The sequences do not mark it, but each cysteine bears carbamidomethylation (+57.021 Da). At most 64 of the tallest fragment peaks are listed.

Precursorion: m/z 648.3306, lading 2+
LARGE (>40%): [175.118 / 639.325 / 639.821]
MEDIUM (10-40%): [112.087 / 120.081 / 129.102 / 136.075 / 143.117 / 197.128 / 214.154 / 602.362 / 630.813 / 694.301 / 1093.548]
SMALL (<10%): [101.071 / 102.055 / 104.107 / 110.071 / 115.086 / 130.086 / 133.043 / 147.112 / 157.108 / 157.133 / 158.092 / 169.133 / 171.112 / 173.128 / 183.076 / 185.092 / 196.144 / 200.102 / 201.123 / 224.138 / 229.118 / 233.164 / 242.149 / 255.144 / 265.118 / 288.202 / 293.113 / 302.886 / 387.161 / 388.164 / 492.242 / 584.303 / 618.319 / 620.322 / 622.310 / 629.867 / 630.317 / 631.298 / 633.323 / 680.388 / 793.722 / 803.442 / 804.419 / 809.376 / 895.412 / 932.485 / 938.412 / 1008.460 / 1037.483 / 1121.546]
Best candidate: QLVESDINSLR plus a sodium ion in place of a proton (+21.982 Da), site not determined [probable, 90%]
Ions assigned:
- 639.821: prec-NH3²⁺
- 639.325: prec-H2O²⁺
- 175.118: y1
- 602.362: y5
- 694.301: b6
- 214.154: a2
- 112.087: R-NH3 immonium
- 1093.548: a10
- 158.092: y1-NH3
- 1121.546: b10
- 1037.483: y9-NH3
- 804.419: y7
- 101.071: a1
- 242.149: b2
- 938.412: y8-NH3
- 229.118: DI internal
- 288.202: y2
- 224.138: b2-H2O
- 1008.460: b9
- 584.303: y10²⁺
- 173.128: SL-CO internal
- 157.108: y1-H2O
- 201.123: SL internal
- 492.242: b4

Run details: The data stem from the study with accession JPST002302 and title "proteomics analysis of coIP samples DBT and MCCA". Species sampled: Mus musculus. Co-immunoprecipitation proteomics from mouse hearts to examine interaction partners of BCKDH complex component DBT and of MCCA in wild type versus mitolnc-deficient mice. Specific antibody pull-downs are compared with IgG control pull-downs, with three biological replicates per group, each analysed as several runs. The sample: treatment: anti-MCCA antibody pull-down. The proteins were cleaved with trypsin. MS2 spectra: HCD, acquired on Q Exactive.